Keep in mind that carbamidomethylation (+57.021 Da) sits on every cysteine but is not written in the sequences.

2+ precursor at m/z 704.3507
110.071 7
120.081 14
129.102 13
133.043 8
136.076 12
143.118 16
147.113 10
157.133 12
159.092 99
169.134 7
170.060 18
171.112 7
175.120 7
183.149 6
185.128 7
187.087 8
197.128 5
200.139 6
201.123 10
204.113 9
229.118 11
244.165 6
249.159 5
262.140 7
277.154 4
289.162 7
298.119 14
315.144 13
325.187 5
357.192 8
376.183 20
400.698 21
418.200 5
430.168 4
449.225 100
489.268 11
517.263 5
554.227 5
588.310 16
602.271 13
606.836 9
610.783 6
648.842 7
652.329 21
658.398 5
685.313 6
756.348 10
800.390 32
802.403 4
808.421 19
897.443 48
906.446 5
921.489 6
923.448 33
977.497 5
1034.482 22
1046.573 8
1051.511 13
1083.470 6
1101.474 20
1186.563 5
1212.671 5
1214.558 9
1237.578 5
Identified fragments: 129.102 = y1-H2O | 136.076 = imm(Y) | 143.118 = a2 | 147.113 = y1 | 159.092 = imm(W) | 171.112 = b2 | 262.140 = y2 | 357.192 = b3 | 376.183 = y3 | 489.268 = y4 | 610.783 = y10-NH3²⁺ | 652.329 = y5 | 808.421 = y7 | 923.448 = y8 | 1034.482 = y9-NH3 | 1051.511 = y9 | 1237.578 = y10
Match: GLWQDGVYLNDK
Confidence in the match: very strong
Bonds covered: 9 of 11 | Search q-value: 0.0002 | Taxon: Psylliodes chrysocephalus | Precursor neutral mass: 1406.687 Da | Order taken from the database: G1-L2, G6-V7

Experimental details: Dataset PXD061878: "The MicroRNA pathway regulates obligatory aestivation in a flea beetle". This one is from Psylliodes chrysocephalus. Sample conditions: material: whole body, adult females (pool of 4). The peptides come from proteins digested with trypsin. Data were collected with HCD fragmentation on Q Exactive.